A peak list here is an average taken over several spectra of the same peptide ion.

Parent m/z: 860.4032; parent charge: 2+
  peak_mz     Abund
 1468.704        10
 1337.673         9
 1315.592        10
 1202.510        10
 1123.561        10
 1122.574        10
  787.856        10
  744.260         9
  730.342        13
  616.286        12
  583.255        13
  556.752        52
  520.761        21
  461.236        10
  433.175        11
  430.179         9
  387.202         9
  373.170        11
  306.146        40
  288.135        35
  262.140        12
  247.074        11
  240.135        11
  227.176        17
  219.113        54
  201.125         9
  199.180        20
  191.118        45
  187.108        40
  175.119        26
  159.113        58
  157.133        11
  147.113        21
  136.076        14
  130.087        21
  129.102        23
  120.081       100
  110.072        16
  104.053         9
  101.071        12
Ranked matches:
* FASVLGEIAADFAQDK + a potassium ion in place of a proton (+37.956 Da) (site open) - 0.90
Protein match: N-methyl-L-tryptophan oxidase (solA, P40874)
Assignments:
120.08	imm. F
159.11	SV-CO internal
219.11	b2
191.12	a2
187.11	SV internal
306.15	b3
288.14	b3-H2O
129.10	y1-H2O
147.11	y1
130.09	y1-NH3
101.07	imm. Q
262.14	y2
373.17	y3-NH3
1202.51	y11
461.24	y4
1315.59	y12
387.20	b4-H2O
744.26	y6-NH3

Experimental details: Material from Escherichia coli was analysed. Fragmentation was done with HCD.